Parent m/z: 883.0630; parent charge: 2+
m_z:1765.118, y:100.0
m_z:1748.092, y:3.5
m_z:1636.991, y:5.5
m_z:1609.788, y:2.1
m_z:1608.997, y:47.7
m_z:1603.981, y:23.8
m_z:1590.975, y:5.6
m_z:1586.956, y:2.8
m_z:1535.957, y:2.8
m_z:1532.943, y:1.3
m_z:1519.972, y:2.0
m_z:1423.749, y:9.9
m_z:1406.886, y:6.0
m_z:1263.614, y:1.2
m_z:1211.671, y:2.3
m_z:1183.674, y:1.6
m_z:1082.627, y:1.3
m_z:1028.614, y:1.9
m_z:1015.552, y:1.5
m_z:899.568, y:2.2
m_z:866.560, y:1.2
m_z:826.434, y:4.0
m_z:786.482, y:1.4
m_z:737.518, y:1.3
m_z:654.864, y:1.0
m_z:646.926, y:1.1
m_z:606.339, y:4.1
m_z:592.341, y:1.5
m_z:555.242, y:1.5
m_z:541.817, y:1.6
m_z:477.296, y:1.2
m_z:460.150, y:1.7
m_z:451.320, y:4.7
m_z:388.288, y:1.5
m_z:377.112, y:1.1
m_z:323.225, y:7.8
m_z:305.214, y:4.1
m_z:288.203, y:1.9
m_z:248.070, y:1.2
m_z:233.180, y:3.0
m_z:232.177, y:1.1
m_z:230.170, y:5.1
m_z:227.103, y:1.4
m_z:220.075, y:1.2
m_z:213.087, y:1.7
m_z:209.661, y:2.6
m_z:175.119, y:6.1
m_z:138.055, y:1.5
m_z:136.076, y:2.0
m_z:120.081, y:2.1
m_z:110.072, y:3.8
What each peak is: [(175.119, "y1+"), (786.482, "y7+"), (899.568, "y8+"), (1028.614, "y9+"), (737.518, "b1+"), (866.560, "b2+"), (646.926, "b6++"), (1406.886, "b7+"), (1519.972, "b8+"), (1765.118, "p+"), (305.214, "tag ion")]
Top hit: [+304.2071]-K[+304.2071]EISILNIAR
P(correct): 90%
Modifications: a TMTpro tag on the N-terminus and a TMTpro tag on K1; Formula: C67[13C]14H143N17[15N]4O21; Explained intensity: 42%; Backbone bonds with an ion: 7 of 9; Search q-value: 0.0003; Organism: Python bivittatus; Residues the ladder does not order: S4-L6

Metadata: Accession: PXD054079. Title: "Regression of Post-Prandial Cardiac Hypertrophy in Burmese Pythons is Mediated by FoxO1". The sample comes from Python bivittatus. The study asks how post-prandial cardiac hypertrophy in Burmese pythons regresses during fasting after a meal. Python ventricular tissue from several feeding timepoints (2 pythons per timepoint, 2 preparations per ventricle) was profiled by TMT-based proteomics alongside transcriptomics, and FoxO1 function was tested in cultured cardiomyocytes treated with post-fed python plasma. Enzyme used for proteolysis: trypsin. The spectra were recorded on Q Exactive HF-X. Processing: isotope clusters collapsed and converted to charge 1; other peaks left as measured.